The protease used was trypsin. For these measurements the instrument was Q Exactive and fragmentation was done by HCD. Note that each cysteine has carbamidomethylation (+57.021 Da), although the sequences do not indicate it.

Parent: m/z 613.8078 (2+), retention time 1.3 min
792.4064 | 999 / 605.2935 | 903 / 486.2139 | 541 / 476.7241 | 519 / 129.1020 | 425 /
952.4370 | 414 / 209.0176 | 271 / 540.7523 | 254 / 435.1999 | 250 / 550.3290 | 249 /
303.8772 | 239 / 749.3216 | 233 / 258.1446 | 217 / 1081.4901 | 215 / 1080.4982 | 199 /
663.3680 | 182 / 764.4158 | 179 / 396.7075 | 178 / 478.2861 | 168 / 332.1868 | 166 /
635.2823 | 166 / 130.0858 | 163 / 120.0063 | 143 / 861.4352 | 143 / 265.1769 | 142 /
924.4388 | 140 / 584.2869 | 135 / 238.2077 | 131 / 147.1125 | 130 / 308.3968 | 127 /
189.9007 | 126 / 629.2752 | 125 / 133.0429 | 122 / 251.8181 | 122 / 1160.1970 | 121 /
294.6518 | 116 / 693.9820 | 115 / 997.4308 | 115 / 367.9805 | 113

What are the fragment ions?
147.1125: y1 +K | 435.1999: y3 +CQ | 635.2823: y5 +AE | 749.3216: y6 +N | 478.2861: b4 | 663.3680: b6 +NA | 332.1868: b6++ | 792.4064: b7 +E | 396.7075: b7++ | 952.4370: b8 +C | 476.7241: b8++ | 1080.4982: b9 +Q | 540.7523: b9++ | 129.1020: y1-H2O | 130.0858: y1-NH3 | 258.1446: y2-NH3 | 764.4158: a7 | 924.4388: a8 | 605.2935: precursor-NH3++ | 133.0429: immonium C(cam)

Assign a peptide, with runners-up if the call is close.
RALHNAECQK, probability 99%